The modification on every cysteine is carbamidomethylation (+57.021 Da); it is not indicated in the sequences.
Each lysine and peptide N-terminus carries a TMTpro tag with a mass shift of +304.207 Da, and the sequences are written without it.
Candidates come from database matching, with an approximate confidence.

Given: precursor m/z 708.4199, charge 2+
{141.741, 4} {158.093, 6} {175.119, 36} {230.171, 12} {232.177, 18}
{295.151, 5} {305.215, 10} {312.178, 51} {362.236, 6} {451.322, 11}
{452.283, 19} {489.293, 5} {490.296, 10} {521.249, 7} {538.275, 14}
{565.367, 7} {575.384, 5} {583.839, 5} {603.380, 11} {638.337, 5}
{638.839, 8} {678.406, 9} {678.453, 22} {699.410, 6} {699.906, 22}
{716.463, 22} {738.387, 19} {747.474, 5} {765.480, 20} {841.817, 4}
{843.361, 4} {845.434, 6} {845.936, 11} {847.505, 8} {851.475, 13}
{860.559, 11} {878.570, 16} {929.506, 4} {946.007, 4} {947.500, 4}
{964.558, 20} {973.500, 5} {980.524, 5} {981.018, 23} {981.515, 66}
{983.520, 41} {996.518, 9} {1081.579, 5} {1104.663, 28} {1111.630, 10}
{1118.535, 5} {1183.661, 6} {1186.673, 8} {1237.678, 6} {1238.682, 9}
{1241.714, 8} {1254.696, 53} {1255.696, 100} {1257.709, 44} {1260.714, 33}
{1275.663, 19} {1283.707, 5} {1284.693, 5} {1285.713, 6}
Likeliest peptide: FLLSLPEHR (0.99)
Mods: only the fixed ones
Monoisotopic mass: 1414.8257 Da
Explained intensity: 35%
Bond coverage: 7 of 8
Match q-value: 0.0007
Protein: 26S proteasome non-ATPase regulatory subunit 6 (Psmd6, Q99JI4)
Protein's organism: Mus musculus
Order taken from the database: P6-E7
Interpreted peaks: 158.09 (y1-NH3), 175.12 (y1), 295.15 (y2-NH3), 305.22 (intact tag), 312.18 (y2), 452.28 (b1), 521.25 (y4-NH3), 538.28 (y4), 565.37 (b2), 678.45 (b3), 699.41 (precursor-H2O++), 699.91 (precursor-NH3++), 738.39 (y6), 747.47 (b4-H2O), 765.48 (b4), 851.48 (y7), 860.56 (b5-H2O), 878.57 (b5), 964.56 (y8), 1104.66 (b7), 1241.71 (b8)

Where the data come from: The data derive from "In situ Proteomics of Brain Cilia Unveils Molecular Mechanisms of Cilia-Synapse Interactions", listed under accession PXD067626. Sample: Mus musculus. Streptavidin bead enrichment of biotinylated proteins, on-bead trypsin digestion, TMTpro labelling, pooling, high-pH reversed-phase fractionation (6 or 12 fractions); nanoLC on Accucore C18 with FAIMS on Orbitrap Exploris 480 or Ascend, HCD MS2. Sample details: extract: streptavidin-enriched biotinylated proteins; fraction: fraction 10. Protease for the digest: trypsin. Acquired with HCD fragmentation.